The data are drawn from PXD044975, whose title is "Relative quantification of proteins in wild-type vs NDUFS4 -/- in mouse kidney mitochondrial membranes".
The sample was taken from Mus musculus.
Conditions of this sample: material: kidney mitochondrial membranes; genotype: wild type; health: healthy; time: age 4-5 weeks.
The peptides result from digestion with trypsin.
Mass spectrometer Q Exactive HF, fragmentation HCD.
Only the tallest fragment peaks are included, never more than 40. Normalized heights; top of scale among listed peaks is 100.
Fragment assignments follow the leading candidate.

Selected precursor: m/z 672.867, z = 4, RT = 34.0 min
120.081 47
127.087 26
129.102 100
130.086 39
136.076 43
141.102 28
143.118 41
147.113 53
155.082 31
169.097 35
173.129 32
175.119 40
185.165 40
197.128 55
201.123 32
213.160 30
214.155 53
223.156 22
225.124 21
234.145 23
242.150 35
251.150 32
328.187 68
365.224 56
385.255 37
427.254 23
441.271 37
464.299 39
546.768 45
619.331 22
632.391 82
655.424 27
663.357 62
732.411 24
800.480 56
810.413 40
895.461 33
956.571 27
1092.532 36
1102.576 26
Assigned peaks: y1 +K (147.11); y2 +S (234.15); y14^2 (810.41); y16^2 +GI (895.46); b4 (464.30); b6 +PA (632.39); b7^2 +P (365.22); b8 +A (800.48); b10 +VG (956.57); y1-18 (129.10); y1-17 (130.09); b9-18^2 (441.27)
Possible peptides: {"RPPLPAPAVGIGTVHQQQHEDILSK": 0.90}
PTMs: none | Molecular formula: C119H194N36O35 | Monoisotopic mass: 2687.4507 Da | Intensity explained: 37% | Bond coverage: 9 of 24 | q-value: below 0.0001 | Neutral mass: 2687.439 Da | Residues the ladder does not order: R1-L4, P5-A6, G12-L23